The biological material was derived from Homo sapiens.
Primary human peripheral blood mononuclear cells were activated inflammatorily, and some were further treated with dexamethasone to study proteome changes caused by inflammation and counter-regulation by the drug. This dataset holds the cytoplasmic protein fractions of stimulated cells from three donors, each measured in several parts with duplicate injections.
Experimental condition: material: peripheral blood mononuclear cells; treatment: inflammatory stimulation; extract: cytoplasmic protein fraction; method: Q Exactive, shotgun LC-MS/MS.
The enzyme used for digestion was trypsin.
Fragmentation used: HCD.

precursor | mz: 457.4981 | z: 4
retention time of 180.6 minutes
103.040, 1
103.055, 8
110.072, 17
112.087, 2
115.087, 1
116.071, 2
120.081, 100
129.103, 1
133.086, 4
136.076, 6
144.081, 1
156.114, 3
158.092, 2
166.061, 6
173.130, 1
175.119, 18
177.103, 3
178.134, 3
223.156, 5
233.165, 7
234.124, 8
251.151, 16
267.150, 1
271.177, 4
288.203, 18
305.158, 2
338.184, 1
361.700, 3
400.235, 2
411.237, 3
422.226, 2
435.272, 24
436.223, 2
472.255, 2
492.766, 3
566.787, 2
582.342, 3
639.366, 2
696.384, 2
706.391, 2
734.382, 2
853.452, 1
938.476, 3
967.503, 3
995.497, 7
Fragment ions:
175.119 → y1
288.203 → y2
435.272 → y3
582.342 → y4
639.366 → y5
696.384 → y6
422.226 → y7++
251.151 → b2
338.184 → b3
361.700 → b6++
411.237 → b7++
492.766 → b8++
158.092 → y1-NH3
271.177 → y2-NH3
967.503 → b8-NH3
223.156 → a2
472.255 → SLDR internal
110.072 → imm. H
112.087 → imm. R-NH3
120.081 → imm. F
136.076 → imm. Y
Assignment: LHSLDRVYFGGFFIR 99%
Formula: C88H127N23O20; Mass error: +0.3 ppm; Intensity explained: 76%; Bond coverage: 11 of 14